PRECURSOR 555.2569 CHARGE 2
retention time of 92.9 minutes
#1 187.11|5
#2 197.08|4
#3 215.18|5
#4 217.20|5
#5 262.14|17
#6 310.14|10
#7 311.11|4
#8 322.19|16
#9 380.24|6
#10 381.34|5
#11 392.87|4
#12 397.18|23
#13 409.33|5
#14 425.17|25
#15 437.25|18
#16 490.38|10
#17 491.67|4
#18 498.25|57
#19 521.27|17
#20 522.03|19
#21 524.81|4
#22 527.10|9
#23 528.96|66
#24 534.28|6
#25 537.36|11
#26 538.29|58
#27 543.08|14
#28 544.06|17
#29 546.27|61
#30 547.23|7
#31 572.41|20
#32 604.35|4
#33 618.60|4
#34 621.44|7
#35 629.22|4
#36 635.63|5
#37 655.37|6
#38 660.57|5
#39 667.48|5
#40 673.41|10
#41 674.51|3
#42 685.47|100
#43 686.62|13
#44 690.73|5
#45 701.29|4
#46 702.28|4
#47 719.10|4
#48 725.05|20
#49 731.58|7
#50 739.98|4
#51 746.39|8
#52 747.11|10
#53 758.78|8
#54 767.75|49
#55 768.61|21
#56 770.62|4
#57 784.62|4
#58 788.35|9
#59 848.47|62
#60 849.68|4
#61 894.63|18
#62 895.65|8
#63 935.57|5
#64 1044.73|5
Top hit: GGFYFTDFR (secure)
Modifications: none
Molecular formula: C54H68N12O14
Calculated mass: 1108.4978 Da
Mass error: +1.3 ppm
Measured neutral mass: 1108.499 Da
Order taken from the database: none
Annotated peaks:
b3: 262.14
y2: 322.19
a4: 397.18
b4: 425.17
y3: 437.25
y7(2+): 498.25
y4-NH3: 521.27
y8(2+): 527.10
y4: 538.29
precursor-H2O(2+): 546.27
b5: 572.41
b6-H2O: 655.37
b6: 673.41
b6 iso1: 674.51
y5: 685.47
y5 iso1: 686.62
b7: 788.35
y6: 848.47
b8: 935.57

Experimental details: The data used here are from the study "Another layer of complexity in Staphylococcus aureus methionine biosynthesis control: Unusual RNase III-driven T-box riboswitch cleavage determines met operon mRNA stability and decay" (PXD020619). The sample was prepared from Staphylococcus aureus subsp. aureus str. Newman. Experimental condition: strain: Newman; material: cells; medium: chemically defined medium without methionine; treatment: methionine addition after methionine deprivation; dose: 10 mM methionine; time: 240 min after methionine addition; method: Orbitrap Elite, label-free. Proteolysis was carried out with trypsin. Fragmentation method: CID. Fragment m/z values are accurate only to about 0.5.